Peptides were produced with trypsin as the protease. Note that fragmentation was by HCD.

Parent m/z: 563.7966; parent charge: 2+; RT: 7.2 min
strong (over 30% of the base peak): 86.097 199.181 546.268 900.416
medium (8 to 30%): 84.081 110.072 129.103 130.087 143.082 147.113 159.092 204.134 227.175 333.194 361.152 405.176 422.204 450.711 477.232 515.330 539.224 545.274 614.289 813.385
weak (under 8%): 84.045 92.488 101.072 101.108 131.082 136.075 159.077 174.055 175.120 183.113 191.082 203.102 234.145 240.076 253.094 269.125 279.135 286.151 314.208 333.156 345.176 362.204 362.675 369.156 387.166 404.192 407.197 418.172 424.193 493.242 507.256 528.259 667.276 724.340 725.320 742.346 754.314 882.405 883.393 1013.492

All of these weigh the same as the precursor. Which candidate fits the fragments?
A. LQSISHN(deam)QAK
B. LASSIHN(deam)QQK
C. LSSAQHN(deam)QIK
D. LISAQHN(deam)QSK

LISAQHN(deam)QSK, choice D. b and y ions that find a matching peak: 3 for A, 3 for B, 3 for C and 14 for D.

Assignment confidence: 0.98
Ion assignments: 147.113: y1 | 234.145: y2 | 362.204: y3 | 477.232: y4 | 614.289: y5 | 742.346: y6 | 813.385: y7 | 407.197: y7²⁺ | 900.416: y8 | 450.711: y8²⁺ | 1013.492: y9 | 507.256: y9²⁺ | 227.175: b2 | 314.208: b3 | 129.103: y1-H2O | 130.087: y1-NH3 | 345.176: y3-NH3 | 724.340: y6-H2O | 725.320: y6-NH3 | 362.675: y6-H2O²⁺ | 882.405: y8-H2O | 883.393: y8-NH3 | 199.181: a2 | 131.082: int. SA-CO | 159.077: int. SA | 253.094: int. HN(deam) | 424.193: int. SAQH | 84.045: imm. Q-NH3 | 84.081: imm. K-NH3 | 86.097: imm. L/I | 101.072: imm. Q | 101.108: imm. K | 110.072: imm. H